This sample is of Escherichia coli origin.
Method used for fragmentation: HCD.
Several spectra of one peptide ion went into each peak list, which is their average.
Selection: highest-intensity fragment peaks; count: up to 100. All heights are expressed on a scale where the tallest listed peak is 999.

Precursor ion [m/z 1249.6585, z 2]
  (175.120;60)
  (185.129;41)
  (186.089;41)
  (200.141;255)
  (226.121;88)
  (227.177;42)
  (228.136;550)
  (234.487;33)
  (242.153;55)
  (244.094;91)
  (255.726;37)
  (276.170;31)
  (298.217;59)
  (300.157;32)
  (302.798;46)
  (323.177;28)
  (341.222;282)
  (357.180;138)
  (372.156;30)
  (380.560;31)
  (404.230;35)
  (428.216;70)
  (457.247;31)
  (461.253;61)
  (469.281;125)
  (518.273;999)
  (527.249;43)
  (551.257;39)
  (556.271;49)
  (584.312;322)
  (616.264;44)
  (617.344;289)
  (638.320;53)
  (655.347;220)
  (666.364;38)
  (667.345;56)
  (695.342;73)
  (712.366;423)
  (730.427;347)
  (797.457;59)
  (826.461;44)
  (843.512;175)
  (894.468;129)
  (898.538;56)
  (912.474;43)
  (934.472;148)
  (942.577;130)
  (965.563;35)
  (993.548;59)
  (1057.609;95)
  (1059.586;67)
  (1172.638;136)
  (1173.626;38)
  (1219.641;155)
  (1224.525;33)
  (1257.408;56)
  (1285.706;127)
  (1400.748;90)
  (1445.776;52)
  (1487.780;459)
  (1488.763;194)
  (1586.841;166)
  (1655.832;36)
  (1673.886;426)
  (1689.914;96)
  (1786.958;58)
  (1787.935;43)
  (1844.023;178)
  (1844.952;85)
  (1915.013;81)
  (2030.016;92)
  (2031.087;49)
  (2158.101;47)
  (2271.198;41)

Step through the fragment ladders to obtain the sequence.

Precursor m/z 1249.6585, charge 2+, neutral mass 2497.302 Da.

y-ion ladder, read starting at the C-terminus, from H2O plus a proton (19.018):
y1 175.120: +156.102 = R
y2 276.170: +101.050 = T
y3 404.230: +128.060 = Q
y4 461.253: +57.023 = G
y5 518.273: +57.020 = G
y6 617.344: +99.071 = V
y7 730.427: +113.083 = L/I
y8 843.512: +113.085 = L/I
y9 942.577: +99.065 = V
y10 1057.609: +115.032 = D
y11 1172.638: +115.029 = D
y12 1285.706: +113.068 = L/I
y13 1400.748: +115.042 = D
y14 1487.780: +87.032 = S
y15 1586.841: +99.061 = V
y16 1673.886: +87.045 = S
y17 1786.958: +113.072 = L/I
y 1915.013: +128.055 = a gap, perhaps Q, or A + G
y 2158.101: +243.088 = a gap, perhaps D + Q, or E + N, or G + W
y 2271.198: +113.097 = L/I
Spacing between the final y ion and MH+: 227.11 = a gap, perhaps L/I + N, or Q + V

The b ions, taken from the N-terminus, build up from a proton (1.007):
b2 228.136: +227.129 = a gap, perhaps A + R, or L/I + N, or Q + V
b3 341.222: +113.086 = L/I
b4 469.281: +128.059 = Q
b5 584.312: +115.031 = D
b6 655.347: +71.035 = A
b7 712.366: +57.019 = G
b9 912.474: +200.108 = a gap, perhaps L/I + S, or T + V

These steps get as far as <227.129>LQDAGLSVSDLDDVLLVGGQTR, leaving the gaps open. L stands for leucine or isoleucine, which have the same mass.

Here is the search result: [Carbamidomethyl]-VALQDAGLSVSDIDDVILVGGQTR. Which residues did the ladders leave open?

- [Carbamidomethyl]-VA: calculated 227.127, observed 227.129
The whole peptide comes to 2497.302 Da, against 2497.302 measured.

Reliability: 0.99
Peak annotations: {"y1": 175.120, "internal-AL": 185.129, "internal-GQ": 186.089, "a2": 200.141, "internal-IL": 227.177, "b2": 228.136, "internal-LQ": 242.153, "internal-QD": 244.094, "y2": 276.170, "b3": 341.222, "internal-LQD": 357.180, "internal-QDAG": 372.156, "y3": 404.230, "internal-ALQD": 428.216, "y4": 461.253, "b4": 469.281, "y5": 518.273, "b5": 584.312, "y6": 617.344, "b6-NH3": 638.320, "b6": 655.347, "b7-NH3": 695.342, "b7": 712.366, "y7": 730.427, "y8": 843.512, "b9-H2O": 894.468, "b9": 912.474, "y9": 942.577, "b10-H2O": 993.548, "y10": 1057.609, "y11": 1172.638, "y11 13C": 1173.626, "y12": 1285.706, "y13": 1400.748, "y14": 1487.780, "y14 13C": 1488.763, "y15": 1586.841, "b16": 1655.832, "y16": 1673.886, "y17": 1786.958, "y17 13C": 1787.935, "y18": 1844.023, "y19": 1915.013, "y21": 2158.101, "y22": 2271.198}